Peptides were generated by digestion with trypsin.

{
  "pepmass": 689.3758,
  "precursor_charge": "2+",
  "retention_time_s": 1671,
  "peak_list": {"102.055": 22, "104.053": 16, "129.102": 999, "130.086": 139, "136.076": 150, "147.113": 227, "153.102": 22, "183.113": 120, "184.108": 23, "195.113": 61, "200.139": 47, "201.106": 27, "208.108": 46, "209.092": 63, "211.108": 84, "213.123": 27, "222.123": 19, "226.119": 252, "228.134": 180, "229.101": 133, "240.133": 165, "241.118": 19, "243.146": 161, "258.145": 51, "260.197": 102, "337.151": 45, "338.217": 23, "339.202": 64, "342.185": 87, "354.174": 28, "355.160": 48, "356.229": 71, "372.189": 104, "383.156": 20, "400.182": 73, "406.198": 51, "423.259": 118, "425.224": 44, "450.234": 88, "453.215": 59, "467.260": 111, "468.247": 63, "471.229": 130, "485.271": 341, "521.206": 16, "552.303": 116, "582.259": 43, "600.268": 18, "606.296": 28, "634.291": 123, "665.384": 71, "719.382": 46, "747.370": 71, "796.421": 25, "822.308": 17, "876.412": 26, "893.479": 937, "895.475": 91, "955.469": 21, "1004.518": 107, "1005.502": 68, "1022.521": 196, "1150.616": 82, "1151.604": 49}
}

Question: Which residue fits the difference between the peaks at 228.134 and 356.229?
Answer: With a residue mass of 128.095, lysine (K) matches the gap of 128.095.

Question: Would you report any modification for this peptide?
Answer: No modification to report.

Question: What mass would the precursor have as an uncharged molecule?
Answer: Neutral mass = 2 × (m/z − 1.00728) = 1376.737 Da.

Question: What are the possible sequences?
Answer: LNKEPMIEYLK (99%)

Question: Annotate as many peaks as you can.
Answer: 102.055 -> imm. E, 104.053 -> imm. M, 129.102 -> y1-H2O+, 130.086 -> y1-NH3+, 136.076 -> imm. Y, 147.113 -> y1+, 200.139 -> a2+, 201.106 -> int(PM-CO), 211.108 -> b2-NH3+, 228.134 -> b2+, 229.101 -> int(PM), 240.133 -> int(KE-H2O), 243.146 -> int(NK), 258.145 -> int(KE), 260.197 -> y2+, 338.217 -> b3-H2O+, 339.202 -> b3-NH3+, 342.185 -> int(PMI), 354.174 -> int(NKE-H2O), 356.229 -> b3+, 372.189 -> int(NKE), 406.198 -> int(IEY), 423.259 -> y3+, 467.260 -> b4-H2O+, 468.247 -> b4-NH3+, 471.229 -> int(EPMI), 485.271 -> b4+, 552.303 -> y4+, 634.291 -> int(PMIEY), 665.384 -> y5+, 747.370 -> int(PMIEYL), 796.421 -> y6+, 893.479 -> y7+, 1004.518 -> y8-H2O+, 1005.502 -> y8-NH3+, 1022.521 -> y8+, 1150.616 -> y9+

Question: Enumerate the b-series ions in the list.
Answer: b2, b3 and b4.

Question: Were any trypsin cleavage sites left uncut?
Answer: Yes, 1; the enzyme did not cut after K3.